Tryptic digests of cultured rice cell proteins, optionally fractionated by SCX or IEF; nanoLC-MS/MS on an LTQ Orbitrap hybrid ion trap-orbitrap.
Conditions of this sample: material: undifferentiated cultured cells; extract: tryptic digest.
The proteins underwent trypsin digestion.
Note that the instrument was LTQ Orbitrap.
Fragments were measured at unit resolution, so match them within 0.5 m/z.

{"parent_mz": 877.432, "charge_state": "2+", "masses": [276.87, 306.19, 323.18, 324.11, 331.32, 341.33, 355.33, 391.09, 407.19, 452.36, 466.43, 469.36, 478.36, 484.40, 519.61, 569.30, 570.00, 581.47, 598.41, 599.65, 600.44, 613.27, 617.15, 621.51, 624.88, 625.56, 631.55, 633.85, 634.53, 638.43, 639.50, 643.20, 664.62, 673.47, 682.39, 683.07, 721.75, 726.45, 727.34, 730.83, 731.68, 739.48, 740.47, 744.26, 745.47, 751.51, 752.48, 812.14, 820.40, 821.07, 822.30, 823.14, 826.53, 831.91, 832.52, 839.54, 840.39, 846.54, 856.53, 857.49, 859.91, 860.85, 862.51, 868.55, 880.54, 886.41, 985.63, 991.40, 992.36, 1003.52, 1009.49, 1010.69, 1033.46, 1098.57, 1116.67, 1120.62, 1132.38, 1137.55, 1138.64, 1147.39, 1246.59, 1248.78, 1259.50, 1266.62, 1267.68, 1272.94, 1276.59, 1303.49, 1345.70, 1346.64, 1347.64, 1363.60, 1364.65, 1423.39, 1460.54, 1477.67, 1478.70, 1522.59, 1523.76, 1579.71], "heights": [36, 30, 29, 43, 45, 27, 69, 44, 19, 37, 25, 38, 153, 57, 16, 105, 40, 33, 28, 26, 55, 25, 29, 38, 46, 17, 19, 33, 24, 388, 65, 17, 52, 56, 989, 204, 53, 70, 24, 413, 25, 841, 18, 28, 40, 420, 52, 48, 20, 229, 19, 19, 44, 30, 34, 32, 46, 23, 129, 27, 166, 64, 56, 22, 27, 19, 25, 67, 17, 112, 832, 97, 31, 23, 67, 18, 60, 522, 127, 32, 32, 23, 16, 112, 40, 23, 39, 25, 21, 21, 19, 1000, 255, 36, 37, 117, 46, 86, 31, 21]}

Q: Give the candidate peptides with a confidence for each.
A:
1. LYNPEKEELC[+57.0215]FVGR 99%

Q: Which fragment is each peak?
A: y11 (1363.60); y11(2+) (682.39); y12(2+) (739.48); y8 (1009.49); y9 (1137.55); y6 (751.51); y5 (638.43); y11 isotope (1364.65); y13(2+) (821.07); y4 (478.36); b7-18 (856.53); y9 isotope (1138.64); y12 (1477.67); y10 (1266.62); b8 (1003.52); y9(2+) (569.30); b12 (1522.59); y8-18 (991.40); b9 (1116.67); y5 isotope (639.50); y7-18 (862.51); y6 isotope (752.48); y12 isotope (1478.70); y3 (331.32); b3 (391.09); y10 isotope (1267.68); b6 (745.47); b10 (1276.59); y10(2+) (633.85); b12 isotope (1523.76); b5 (617.15); y7 (880.54); b9-18 (1098.57); b13 (1579.71); y11-17 (1346.64); y11-18 (1345.70); y11-17 isotope (1347.64)

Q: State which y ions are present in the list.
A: y3, y4, y5, y6, y7, y8, y9, y10, y11, y12 and y13.